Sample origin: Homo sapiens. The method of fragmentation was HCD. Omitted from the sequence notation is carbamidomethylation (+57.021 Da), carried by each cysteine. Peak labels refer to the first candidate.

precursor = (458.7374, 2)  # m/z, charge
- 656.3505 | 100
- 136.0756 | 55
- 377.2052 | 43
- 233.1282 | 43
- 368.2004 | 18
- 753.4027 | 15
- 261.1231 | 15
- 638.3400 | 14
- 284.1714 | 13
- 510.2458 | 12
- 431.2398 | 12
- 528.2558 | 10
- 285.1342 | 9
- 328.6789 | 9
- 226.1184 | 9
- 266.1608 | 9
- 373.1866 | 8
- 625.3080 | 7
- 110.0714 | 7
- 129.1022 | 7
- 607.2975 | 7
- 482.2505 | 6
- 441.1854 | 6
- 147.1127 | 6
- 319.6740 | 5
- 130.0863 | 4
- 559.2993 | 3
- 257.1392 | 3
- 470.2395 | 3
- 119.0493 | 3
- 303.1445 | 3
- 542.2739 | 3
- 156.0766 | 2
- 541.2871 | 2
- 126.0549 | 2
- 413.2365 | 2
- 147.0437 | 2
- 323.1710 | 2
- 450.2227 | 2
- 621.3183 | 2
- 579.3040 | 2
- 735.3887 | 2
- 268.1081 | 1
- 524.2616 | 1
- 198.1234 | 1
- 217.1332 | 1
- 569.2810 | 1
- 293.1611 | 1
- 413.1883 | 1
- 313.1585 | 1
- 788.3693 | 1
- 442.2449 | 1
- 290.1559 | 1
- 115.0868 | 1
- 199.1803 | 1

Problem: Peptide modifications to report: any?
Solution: Modifications to report: none.

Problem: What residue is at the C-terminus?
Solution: Lysine (K)

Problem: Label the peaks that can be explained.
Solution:
147.1127 → y1 +K
284.1714 → y2 +H
431.2398 → y3 +F
559.2993 → y4 +Q
656.3505 → y5 +P
328.6789 → y5^2
753.4027 → y6 +P
377.2052 → y6^2
261.1231 → b2 +YP
129.1022 → y1-H2O
130.0863 → y1-NH3
266.1608 → y2-H2O
541.2871 → y4-H2O
542.2739 → y4-NH3
233.1282 → a2
450.2227 → p-NH3^2
198.1234 → int. PQ-CO
226.1184 → int. PQ
257.1392 → int. FH-CO
285.1342 → int. FH
323.1710 → int. PPQ
373.1866 → int. PQF
470.2395 → int. PPQF
510.2458 → int. PQFH
607.2975 → int. PPQFH
110.0714 → H immonium
136.0756 → Y immonium

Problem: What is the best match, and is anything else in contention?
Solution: YPPQFHK, probability 0.99

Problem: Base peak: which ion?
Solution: Peak m/z 656.3505 -> y5: the last 5 residues (PQFHK), charge 1+.